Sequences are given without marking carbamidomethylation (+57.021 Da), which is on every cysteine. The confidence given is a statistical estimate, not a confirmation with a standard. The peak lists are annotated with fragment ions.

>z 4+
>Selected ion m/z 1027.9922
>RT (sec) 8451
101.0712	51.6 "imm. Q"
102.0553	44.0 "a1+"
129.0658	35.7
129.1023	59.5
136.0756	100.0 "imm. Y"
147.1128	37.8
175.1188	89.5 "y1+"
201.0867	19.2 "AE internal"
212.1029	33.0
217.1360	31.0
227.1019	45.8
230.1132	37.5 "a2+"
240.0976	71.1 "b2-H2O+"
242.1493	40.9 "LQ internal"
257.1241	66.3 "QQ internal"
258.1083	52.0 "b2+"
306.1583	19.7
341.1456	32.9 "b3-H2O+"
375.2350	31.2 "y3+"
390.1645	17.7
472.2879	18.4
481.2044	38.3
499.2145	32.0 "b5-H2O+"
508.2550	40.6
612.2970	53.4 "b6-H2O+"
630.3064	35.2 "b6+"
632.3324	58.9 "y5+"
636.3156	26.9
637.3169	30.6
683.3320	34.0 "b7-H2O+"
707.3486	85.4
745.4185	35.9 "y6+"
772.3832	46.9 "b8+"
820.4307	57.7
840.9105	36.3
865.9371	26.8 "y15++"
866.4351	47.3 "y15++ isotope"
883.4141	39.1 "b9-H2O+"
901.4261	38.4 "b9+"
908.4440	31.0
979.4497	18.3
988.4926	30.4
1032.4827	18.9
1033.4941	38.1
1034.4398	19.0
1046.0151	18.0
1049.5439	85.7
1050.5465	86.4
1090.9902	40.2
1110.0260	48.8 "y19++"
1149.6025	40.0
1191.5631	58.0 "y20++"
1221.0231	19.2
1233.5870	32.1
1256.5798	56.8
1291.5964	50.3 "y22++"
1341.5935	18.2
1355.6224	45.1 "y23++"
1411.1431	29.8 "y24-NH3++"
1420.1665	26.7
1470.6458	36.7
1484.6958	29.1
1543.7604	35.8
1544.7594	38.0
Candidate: EQTTGLAAELQQQQAEYEDLMGQKDDLNSQLQESLR picked at isotope +1
Match probability: 0.85
Modified residues: none; Formula: C170H275N49O67S; Theoretical neutral mass: 4106.9339 Da; Intensity explained: 50%; Bonds covered: 13 of 35; Taxon: Homo sapiens; Observed mass: 4107.940 Da (M+1 peak); Stretches of unproven order: E1-Q2, T3-L6, L10-Q13, A15-E16, E18-M21, G22-Q30, Q32-E33, S34-L35
Apparently also in the isolation window: IMDPYKASYGVEDPEYAVTQLAQTTMR, charge 3, m/z 1026.49; its peaks: y2+ 306.1583, y4+ 508.2550, y5+ 636.3156, y6+ 707.3486, y7+ 820.4307, y9+ 1049.5439

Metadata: Species sampled: Homo sapiens. The sample: method: strong cation exchange fractionation; extract: strong cation exchange peptide fraction; fraction: SCX fraction 4. The proteins had been digested by trypsin. Fragmentation = HCD.